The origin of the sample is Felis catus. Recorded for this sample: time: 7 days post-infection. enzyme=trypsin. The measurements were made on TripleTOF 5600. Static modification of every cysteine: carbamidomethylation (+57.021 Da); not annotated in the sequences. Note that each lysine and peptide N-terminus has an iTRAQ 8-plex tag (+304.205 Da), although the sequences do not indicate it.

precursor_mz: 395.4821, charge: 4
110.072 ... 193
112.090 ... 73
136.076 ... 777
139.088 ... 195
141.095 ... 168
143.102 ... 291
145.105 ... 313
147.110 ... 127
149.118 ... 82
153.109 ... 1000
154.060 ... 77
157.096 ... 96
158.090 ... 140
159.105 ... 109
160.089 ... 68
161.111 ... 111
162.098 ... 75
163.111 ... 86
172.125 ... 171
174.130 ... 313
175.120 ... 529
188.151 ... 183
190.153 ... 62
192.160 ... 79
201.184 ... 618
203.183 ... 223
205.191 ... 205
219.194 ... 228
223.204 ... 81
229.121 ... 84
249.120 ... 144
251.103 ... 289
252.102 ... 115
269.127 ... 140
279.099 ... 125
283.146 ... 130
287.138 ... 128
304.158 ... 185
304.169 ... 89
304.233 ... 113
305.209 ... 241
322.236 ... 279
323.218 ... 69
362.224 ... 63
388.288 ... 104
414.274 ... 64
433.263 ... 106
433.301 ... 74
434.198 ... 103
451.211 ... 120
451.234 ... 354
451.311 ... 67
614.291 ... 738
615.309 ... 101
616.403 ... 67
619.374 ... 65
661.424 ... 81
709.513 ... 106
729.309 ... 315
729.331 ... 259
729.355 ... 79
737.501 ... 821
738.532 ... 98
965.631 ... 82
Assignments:
  737.501 b1
  136.076 immonium Y
  614.291 y4
  175.120 y1
  451.234 y3
  729.331 y5
  304.158 y2
  158.090 y1-NH3
  287.138 y2-NH3
  709.513 a1
  434.198 y3-NH3
  965.631 b3
Call: KIDYFER, very high, 99%
PTMs: only the fixed ones; Share of listed intensity explained: 33%; Backbone bonds with an ion: 6 of 6; Taxon: Felis catus